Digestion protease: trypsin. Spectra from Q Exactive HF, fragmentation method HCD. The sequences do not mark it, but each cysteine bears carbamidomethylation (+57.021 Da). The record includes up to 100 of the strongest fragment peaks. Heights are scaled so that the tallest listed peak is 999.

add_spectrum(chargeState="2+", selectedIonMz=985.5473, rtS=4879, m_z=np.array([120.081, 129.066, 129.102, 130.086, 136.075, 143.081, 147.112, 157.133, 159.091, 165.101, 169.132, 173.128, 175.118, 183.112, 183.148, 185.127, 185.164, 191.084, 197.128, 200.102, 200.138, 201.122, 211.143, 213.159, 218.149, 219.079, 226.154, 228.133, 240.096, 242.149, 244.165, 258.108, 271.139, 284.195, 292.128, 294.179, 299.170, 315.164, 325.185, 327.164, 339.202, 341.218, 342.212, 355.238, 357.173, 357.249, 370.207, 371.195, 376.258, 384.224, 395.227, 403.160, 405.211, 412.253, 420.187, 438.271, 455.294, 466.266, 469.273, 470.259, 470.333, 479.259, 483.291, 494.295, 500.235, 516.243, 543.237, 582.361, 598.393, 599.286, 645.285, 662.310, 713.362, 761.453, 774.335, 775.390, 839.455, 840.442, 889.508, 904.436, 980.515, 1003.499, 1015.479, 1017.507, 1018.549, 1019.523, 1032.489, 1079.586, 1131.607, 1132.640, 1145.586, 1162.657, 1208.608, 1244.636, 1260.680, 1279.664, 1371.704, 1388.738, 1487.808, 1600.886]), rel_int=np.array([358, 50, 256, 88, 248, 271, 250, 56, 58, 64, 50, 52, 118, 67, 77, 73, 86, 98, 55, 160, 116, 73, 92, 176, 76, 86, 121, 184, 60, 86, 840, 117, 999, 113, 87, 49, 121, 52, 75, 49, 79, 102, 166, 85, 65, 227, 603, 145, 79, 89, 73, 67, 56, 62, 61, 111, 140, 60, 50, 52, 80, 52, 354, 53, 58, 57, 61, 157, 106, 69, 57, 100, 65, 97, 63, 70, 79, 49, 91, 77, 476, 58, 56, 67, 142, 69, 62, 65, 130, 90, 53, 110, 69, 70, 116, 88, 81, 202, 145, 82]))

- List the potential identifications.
  AAQVLVQELEQYQLLPK
Conf.: firm
Alternative assignments: none

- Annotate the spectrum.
  y1-H2O = 129.102, y1-NH3 = 130.086, Y immonium = 136.075, b2 = 143.081, y1 = 147.112, int LP-CO = 183.148, int VL-CO = 185.164, int AQ = 200.102, int QV-CO = 200.138, int LP = 211.143, int VL = 213.159, y2-H2O = 226.154, int QV = 228.133, int QE-H2O = 240.096, int QL = 242.149, y2 = 244.165, int QE = 258.108, b3 = 271.139, int QY = 292.128, int AQV = 299.170, int QVL = 341.218, a4 = 342.212, int VQE = 357.173, y3 = 357.249, b4 = 370.207, int YQL = 405.211, int AQVL = 412.253, int QYQ = 420.187, a5 = 455.294, b5-NH3 = 466.266, int LVQE = 470.259, y4 = 470.333, b5 = 483.291, int QELE = 500.235, b6 = 582.361, y5 = 598.393, y6 = 761.453, b8 = 839.455, y7 = 889.508, y8 = 1018.549, y10 = 1260.680, y11-NH3 = 1371.704, y11 = 1388.738, y12 = 1487.808, y13 = 1600.886

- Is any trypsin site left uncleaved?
  The peptide contains none.